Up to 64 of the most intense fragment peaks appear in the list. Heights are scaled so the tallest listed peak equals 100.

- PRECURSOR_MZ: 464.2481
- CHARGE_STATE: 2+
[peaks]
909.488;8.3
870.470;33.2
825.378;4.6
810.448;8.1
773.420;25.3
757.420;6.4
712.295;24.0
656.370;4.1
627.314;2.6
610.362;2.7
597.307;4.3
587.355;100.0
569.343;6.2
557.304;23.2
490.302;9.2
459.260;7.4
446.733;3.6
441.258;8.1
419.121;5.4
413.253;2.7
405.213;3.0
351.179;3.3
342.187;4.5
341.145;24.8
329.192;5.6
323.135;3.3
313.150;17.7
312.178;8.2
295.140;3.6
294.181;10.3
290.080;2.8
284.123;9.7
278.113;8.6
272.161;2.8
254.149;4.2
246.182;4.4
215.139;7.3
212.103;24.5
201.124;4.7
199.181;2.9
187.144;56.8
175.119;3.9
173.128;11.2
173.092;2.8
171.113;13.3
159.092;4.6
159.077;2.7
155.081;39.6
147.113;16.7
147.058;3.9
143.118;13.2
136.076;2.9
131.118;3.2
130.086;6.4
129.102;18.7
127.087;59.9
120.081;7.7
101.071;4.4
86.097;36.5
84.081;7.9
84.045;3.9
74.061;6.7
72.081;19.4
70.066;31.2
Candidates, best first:
1. GPGEPPFVK - 99%
Mods: none | Monoisotopic mass: 926.4862 Da | Matched intensity: 58% | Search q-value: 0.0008 | Neutral mass: 926.482 Da | Order taken from the database: P6-F7
Fragment matches:
y1 +K: 147.113
y2 +V: 246.182
y4 +PF: 490.302
y5 +P: 587.355
y5^2+: 294.181
y7 +GE: 773.420
y8 +P: 870.470
b2 +GP: 155.081
b3 +G: 212.103
b4 +E: 341.145
y1-H2O: 129.102
y1-NH3: 130.086
b4-H2O: 323.135
a2: 127.087
a4: 313.150
int PGE: 284.123
immonium P: 70.066
immonium V: 72.081
immonium E-H2O: 84.045
immonium K-NH3: 84.081
immonium F: 120.081

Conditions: The analysed material came from Arabidopsis thaliana. Experimental condition: strain: Col-0; material: root; treatment: biotin 150 µM, 1 h; extract: streptavidin pull-down of biotinylated proteins. Digestion was done with trypsin. Source instrument: Q Exactive HF. These are deconvoluted peaks, so an ion of higher charge, the precursor included, can appear at its 1+ m/z.